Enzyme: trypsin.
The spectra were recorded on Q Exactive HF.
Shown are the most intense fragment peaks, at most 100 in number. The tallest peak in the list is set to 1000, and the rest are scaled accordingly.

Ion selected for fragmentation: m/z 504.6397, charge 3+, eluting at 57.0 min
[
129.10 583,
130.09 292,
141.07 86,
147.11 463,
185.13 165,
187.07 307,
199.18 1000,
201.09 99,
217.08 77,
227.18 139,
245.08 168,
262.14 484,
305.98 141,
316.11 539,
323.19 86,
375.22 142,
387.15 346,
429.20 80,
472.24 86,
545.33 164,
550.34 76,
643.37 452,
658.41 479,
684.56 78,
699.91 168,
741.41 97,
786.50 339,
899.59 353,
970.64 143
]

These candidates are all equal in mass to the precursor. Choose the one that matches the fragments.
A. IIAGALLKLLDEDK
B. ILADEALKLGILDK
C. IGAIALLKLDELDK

Answer: B, ILADEALKLGILDK. Matching the b and y ions to the spectrum gives 5 for A, 12 for B and 4 for C.

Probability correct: 0.99
Fragment annotation:
199.18 a2
129.10 y1-H2O
316.11 internal ADE
262.14 y2
658.41 y6
147.11 y1
643.37 y12++
899.59 y8
387.15 internal ADEA
786.50 y7
187.07 internal AD
130.09 y1-NH3
699.91 y13++
245.08 internal DE
185.13 internal LA
545.33 y5
970.64 y9
375.22 y3
227.18 b2
201.09 internal EA
429.20 internal LADE
217.08 internal DE-CO
550.34 y10++